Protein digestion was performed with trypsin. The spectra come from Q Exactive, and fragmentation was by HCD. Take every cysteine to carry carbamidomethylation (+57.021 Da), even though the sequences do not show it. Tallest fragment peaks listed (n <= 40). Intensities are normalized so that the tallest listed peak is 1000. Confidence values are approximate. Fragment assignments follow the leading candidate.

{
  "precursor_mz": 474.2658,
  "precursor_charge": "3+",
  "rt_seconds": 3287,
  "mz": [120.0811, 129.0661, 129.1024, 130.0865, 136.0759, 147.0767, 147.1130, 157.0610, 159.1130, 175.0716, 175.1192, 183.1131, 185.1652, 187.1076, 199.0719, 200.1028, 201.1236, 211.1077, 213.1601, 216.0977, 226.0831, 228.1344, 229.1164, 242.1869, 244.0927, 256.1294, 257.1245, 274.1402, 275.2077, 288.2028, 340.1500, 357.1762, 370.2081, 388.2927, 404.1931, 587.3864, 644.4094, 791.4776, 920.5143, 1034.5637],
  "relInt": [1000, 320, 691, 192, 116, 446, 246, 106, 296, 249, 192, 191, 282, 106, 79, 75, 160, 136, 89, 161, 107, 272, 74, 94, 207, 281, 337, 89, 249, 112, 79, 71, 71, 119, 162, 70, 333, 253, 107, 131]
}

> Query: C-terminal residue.
K, lysine.

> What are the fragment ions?
y1	147.1130
y2	275.2077
y3	388.2927
y5	587.3864
y6	644.4094
y7	791.4776
y8	920.5143
y9	1034.5637
b2	175.0716
b3	274.1402
y1-H2O	129.1024
y1-NH3	130.0865
b2-H2O	157.0610
b3-H2O	256.1294
a2	147.0767
internal GA	129.0661
internal SV-CO	159.1130
internal VL-CO	185.1652
internal SV	187.1076
internal AQ	200.1028
internal VL	213.1601
internal NE-CO	216.0977
internal NE-H2O	226.0831
internal LN	228.1344
internal IK	242.1869
internal NE	244.0927
internal GAQ	257.1245
internal LNE	357.1762
internal GAQI	370.2081
internal FGAQ	404.1931
Imm-F	120.0811

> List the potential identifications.
SSVLNEFGAQIKK
Conf.: 99%

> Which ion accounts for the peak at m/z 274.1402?
At m/z 274.1402 the ion is b3, which denotes the first 3 residues (SSV), charge 1+.

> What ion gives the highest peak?
At m/z 120.0811: Imm-F, corresponding to the immonium ion of phenylalanine.

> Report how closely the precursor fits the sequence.
Error +2.4 ppm vs. calculated m/z 474.2647.